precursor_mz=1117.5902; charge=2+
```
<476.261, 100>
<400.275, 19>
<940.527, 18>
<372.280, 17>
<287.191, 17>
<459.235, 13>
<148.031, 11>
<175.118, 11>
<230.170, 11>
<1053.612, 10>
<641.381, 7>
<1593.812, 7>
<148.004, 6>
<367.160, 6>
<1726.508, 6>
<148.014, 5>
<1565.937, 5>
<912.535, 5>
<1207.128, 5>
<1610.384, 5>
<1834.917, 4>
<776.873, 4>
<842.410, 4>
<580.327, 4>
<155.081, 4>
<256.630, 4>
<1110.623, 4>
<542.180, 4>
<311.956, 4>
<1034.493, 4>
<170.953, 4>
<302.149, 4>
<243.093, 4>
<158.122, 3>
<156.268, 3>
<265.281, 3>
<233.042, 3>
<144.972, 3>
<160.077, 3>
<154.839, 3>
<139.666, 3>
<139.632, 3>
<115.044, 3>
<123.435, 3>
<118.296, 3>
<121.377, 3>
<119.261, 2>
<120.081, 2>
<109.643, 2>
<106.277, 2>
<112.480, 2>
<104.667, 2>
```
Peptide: (tmt)-GLP(ox)GALGEIGPQGPPGDPGFR
Match confidence: 0.40
Runners-up: something unlisted (0.60)
Observed mass: 2233.166 Da
Marked peaks:
* 120.081 = imm F
* 155.081 = int. GP
* 175.118 = y1
* 230.170 = whole tag
* 287.191 = b1
* 302.149 = int. PGF
* 367.160 = int. PPGD
* 372.280 = a2
* 400.275 = b2
* 459.235 = y4-NH3
* 476.261 = y4
* 641.381 = b5
* 842.410 = y8
* 912.535 = a8
* 940.527 = b8
* 1053.612 = b9
* 1110.623 = b10
* 1593.812 = y16
* 1834.917 = y19

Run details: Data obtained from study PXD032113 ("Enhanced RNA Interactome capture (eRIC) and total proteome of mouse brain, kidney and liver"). Organism: Mus musculus. Recorded for this sample: strain: C57BL/6J; genotype: wild type. Protein cleavage by trypsin. Spectra were acquired on Orbitrap Fusion Lumos.